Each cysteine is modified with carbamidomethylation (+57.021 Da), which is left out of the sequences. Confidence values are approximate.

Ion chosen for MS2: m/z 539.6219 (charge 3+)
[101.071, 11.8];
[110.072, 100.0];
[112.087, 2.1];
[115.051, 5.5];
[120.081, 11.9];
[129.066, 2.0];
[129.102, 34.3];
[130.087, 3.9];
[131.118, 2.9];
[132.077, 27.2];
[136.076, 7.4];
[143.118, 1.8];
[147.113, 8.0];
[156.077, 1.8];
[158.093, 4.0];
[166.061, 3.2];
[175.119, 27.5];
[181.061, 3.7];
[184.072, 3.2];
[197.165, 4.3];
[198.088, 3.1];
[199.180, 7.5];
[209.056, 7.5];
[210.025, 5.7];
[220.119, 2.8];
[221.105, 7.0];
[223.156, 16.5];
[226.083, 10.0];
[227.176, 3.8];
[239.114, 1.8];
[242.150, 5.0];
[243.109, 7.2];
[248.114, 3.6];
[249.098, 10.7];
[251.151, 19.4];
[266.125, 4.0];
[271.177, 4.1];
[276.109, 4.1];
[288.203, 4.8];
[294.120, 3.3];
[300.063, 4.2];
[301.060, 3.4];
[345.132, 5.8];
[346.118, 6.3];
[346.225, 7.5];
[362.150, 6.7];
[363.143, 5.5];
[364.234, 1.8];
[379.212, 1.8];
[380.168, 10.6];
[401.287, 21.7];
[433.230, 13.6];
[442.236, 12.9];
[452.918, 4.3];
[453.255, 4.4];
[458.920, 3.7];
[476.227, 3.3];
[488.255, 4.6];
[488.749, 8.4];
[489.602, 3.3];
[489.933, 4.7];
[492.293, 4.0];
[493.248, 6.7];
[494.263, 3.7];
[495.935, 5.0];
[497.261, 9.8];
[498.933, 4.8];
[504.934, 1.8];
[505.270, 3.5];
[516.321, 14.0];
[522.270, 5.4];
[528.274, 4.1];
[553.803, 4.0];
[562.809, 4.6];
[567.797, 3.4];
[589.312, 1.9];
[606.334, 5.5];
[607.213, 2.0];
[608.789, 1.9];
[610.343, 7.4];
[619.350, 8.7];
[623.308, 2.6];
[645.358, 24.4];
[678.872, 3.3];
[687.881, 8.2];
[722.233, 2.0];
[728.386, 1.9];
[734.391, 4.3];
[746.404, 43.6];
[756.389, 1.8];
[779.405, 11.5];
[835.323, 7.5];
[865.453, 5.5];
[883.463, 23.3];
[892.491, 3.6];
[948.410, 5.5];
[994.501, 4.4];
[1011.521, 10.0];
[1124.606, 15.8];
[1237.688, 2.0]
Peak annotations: 101.07 -> imm Q; 110.07 -> imm H; 112.09 -> imm R-NH3; 158.09 -> y1-NH3; 175.12 -> y1; 199.18 -> internal LL-CO; 221.11 -> internal HT-H2O; 223.16 -> internal HL-CO; 226.08 -> b2-NH3; 227.18 -> internal LL; 239.11 -> internal HT; 242.15 -> internal LQ; 243.11 -> b2; 251.15 -> internal HL; 266.13 -> internal QH; 271.18 -> y2-NH3; 288.20 -> y2; 363.14 -> b3-NH3; 364.23 -> internal HLL; 379.21 -> internal QHL; 380.17 -> b3; 401.29 -> y3; 433.23 -> y7-H2O^2; 442.24 -> y7^2; 458.92 -> y11^3; 476.23 -> b4-NH3; 492.29 -> internal QHLL; 493.25 -> b4; 497.26 -> y8-H2O^2; 553.80 -> y9-H2O^2; 562.81 -> y9^2; 589.31 -> b5-NH3; 606.33 -> b5; 608.79 -> b10^2; 610.34 -> y10-H2O^2; 619.35 -> y10^2; 645.36 -> y5; 678.87 -> y11-H2O^2; 687.88 -> y11^2; 728.39 -> y6-H2O; 734.39 -> b6; 746.40 -> y6; 865.45 -> y7-H2O; 883.46 -> y7; 994.50 -> y8-NH3; 1011.52 -> y8; 1124.61 -> y9; 1237.69 -> y10
Top candidate: NQHLLQHTQ[Deamidated]DLLR
Posterior probability: 99%
PTMs: deamidation on Q9
Elemental formula: C69H113N23O22
Matched intensity: 62%
From protein: Exocyst complex component 3-like protein 4 (EXOC3L4, Q17RC7)
Position in protein: 677-689
Residues the ladder does not order: N1-Q2, Q9-D10

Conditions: The sample was obtained from Homo sapiens. Recorded for this sample: material: liver tissue; method: LC-MS/MS, Q Exactive HF. Digestion enzyme: trypsin. Fragmentation method: HCD.